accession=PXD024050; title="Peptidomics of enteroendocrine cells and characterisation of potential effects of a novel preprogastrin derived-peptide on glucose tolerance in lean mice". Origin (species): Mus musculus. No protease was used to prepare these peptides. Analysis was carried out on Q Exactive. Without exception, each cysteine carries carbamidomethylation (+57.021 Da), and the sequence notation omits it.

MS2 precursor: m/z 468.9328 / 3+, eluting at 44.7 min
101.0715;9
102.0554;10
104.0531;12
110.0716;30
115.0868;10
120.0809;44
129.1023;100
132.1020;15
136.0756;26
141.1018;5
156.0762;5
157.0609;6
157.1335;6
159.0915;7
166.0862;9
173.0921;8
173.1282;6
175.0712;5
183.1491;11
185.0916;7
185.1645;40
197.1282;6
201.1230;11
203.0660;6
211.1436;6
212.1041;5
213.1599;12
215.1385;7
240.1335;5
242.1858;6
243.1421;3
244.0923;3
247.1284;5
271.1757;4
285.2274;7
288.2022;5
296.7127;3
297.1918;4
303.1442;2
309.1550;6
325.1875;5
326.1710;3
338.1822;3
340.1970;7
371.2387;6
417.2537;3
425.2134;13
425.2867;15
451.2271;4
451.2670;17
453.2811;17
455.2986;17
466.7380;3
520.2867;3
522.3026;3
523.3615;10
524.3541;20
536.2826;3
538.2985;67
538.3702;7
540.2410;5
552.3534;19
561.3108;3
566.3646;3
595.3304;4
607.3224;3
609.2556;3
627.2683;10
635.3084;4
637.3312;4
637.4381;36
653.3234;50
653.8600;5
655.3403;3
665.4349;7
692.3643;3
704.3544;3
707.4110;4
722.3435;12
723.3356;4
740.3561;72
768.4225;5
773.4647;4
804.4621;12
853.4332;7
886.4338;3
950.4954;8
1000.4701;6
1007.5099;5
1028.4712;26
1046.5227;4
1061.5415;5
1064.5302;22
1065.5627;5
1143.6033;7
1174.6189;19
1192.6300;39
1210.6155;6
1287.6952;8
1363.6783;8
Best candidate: VLKGGPLSDSYRL 0.99
Molecular formula: C63H105N17O19 | Error: -0.5 ppm | Explained intensity: 53% | Bond coverage: 11 of 12 | Order not shown by the fragments: V1-L2
Labelled peaks:
132.1020 → y1
288.2022 → y2
451.2670 → y3
538.2985 → y4
653.3234 → y5
740.3561 → y6
853.4332 → y7
950.4954 → y8
1007.5099 → y9
1064.5302 → y10
1192.6300 → y11
213.1599 → b2
455.2986 → b5
552.3534 → b6
665.4349 → b7
271.1757 → y2-NH3
520.2867 → y4-H2O
635.3084 → y5-H2O
722.3435 → y6-H2O
723.3356 → y6-NH3
1046.5227 → y10-H2O
1174.6189 → y11-H2O
1287.6952 → y12-H2O
185.1645 → a2
524.3541 → a6
637.4381 → a7
173.1282 → internal LS-CO
175.0712 → internal SD-CO
183.1491 → internal PL-CO
201.1230 → internal LS
203.0660 → internal SD
211.1436 → internal PL
212.1041 → internal GGP
242.1858 → internal LK
325.1875 → internal GGPL
340.1970 → internal KGGP
136.0756 → immonium Y